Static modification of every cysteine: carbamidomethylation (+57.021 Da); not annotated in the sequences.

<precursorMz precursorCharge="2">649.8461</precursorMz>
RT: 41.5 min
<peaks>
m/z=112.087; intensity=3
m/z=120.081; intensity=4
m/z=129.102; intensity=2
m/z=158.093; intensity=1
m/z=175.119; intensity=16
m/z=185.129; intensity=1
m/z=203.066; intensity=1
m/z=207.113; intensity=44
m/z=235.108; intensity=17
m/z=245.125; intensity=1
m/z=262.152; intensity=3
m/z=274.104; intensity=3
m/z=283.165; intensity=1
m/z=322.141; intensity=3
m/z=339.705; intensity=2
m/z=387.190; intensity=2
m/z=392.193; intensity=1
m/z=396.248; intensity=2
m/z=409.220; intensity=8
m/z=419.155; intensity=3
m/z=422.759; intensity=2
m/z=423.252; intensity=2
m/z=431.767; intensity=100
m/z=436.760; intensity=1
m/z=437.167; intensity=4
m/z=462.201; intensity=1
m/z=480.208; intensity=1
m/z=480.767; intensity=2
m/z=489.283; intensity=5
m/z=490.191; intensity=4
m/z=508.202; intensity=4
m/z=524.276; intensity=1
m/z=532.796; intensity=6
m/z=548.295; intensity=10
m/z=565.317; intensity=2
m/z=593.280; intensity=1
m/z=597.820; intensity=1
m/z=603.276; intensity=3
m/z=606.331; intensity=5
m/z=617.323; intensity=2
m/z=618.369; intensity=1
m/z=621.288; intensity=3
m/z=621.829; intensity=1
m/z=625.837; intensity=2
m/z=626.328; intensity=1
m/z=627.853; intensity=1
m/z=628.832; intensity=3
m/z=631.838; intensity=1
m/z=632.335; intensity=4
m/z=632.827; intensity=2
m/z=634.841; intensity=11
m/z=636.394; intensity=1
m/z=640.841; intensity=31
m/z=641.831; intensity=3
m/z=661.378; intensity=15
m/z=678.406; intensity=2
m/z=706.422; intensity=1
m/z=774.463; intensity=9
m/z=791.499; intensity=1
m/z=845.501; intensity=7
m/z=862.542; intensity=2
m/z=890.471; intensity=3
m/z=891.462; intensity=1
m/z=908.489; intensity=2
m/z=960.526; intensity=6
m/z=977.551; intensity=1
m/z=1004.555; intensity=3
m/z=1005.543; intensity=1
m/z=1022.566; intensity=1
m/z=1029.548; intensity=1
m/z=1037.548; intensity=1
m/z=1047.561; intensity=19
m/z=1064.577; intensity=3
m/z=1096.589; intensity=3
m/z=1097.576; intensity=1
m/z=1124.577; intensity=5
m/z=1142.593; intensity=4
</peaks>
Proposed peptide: SFSDALIRFSR (0.99)
Modified residues: none; Chemical formula: C58H91N17O17; Theoretical neutral mass: 1297.6779 Da
Peak labels:
mz,ion
112.09,R-NH3 immonium
120.08,F immonium
158.09,y1-NH3+
175.12,y1+
185.13,internal AL
203.07,internal SD
207.11,a2+
235.11,b2+
245.13,y2-NH3+
262.15,y2+
274.10,internal SDA
322.14,b3+
339.71,y5++
387.19,internal SDAL
392.19,y3-NH3+
396.25,y6++
409.22,y3+
419.16,b4-H2O+
422.76,y7-H2O++
423.25,y7-NH3++
431.77,y7++
437.17,b4+
480.21,a5+
480.77,y8-NH3++
489.28,y8++
490.19,b5-H2O+
508.20,b5+
524.28,y9-NH3++
532.80,y9++
548.30,y4-NH3+
565.32,y4+
597.82,y10-NH3++
603.28,b6-H2O+
606.33,y10++
621.29,b6+
640.84,p-H2O++
661.38,y5-NH3+
678.41,y5+
774.46,y6-NH3+
791.50,y6+
845.50,y7-NH3+
890.47,b8+
960.53,y8-NH3+
977.55,y8+
1037.55,b9+
1047.56,y9-NH3+
1064.58,y9+
1124.58,b10+

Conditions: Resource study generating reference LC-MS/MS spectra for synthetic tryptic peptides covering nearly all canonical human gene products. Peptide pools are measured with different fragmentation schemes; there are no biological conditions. The sample: run type: standard. Precursors were fragmented using HCD. The peptides are synthetic standards.